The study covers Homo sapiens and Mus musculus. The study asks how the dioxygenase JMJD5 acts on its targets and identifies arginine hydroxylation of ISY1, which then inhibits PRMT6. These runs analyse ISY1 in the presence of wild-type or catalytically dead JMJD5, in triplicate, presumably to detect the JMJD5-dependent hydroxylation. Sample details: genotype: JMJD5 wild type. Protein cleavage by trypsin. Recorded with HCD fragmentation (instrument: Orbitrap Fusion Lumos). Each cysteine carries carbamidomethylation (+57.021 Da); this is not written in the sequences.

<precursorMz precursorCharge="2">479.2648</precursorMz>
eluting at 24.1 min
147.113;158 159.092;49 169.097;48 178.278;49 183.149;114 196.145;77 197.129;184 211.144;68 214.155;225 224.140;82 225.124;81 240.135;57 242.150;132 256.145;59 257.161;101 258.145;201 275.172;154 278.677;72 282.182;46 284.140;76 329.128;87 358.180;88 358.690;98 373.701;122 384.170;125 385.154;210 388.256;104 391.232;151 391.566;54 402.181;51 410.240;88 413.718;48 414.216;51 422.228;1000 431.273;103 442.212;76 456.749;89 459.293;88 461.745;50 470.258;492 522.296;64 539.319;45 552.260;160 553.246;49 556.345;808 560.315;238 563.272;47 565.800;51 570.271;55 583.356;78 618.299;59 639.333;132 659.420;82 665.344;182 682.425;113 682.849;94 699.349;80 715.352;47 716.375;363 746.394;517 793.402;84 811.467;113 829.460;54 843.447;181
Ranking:
  QLCPAIQK, very high
Mods: only the fixed ones
Chemical formula: C41H72N12O12S
Calculated mass: 956.5113 Da
Precursor error: +3.9 ppm
Explained intensity: 52%
Cleavages seen: 7 of 7
Order not shown by the fragments: none
Marked peaks:
147.113	y1
275.172	y2
388.256	y3
459.293	y4
556.345	y5
278.677	y5 2+
716.375	y6
358.690	y6 2+
829.460	y7
242.150	b2
402.181	b3
570.271	b5
257.161	y2-H2O
258.145	y2-NH3
539.319	y5-NH3
699.349	y6-NH3
224.140	b2-H2O
225.124	b2-NH3
384.170	b3-H2O
385.154	b3-NH3
552.260	b5-H2O
553.246	b5-NH3
665.344	b6-H2O
793.402	b7-H2O
214.155	a2
470.258	precursor-H2O 2+
169.097	int PA
282.182	int PAI
329.128	int CPA
410.240	int PAIQ
442.212	int LCPA
Likely also present: LPWEQRK, 2+, precursor 478.77. Ions: b2 211.144, y3 431.273, y4 560.315, y5 746.394, y6 843.447